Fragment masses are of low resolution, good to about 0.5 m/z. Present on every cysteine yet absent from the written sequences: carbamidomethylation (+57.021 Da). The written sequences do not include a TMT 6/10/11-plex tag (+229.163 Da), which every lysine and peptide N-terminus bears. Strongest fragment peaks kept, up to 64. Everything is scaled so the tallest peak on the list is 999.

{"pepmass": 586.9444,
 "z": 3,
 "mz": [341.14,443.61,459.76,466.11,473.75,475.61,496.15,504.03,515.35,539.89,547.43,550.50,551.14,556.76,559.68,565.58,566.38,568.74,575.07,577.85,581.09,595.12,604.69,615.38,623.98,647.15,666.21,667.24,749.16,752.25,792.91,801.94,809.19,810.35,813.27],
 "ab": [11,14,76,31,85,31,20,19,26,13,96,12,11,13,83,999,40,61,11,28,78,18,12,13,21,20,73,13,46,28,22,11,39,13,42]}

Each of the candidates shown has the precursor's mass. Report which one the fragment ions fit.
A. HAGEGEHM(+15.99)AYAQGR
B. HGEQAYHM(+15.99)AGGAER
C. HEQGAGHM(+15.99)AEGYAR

Answer: C (HEQGAGHM(+15.99)AEGYAR).

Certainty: very strong, 99%
Annotation:
- 547.43: b8(2+)
- 473.75: b7(2+)
- 559.68: y11-NH3(2+) or y11-H2O(2+)
- 666.21: y6
- 813.27: y7
- 809.19: b6
- 466.11: y4
- 475.61: y8(2+)
- 752.25: b5
- 792.91: b13(2+)
- 810.35: b6 M+1
- 667.24: y6 M+1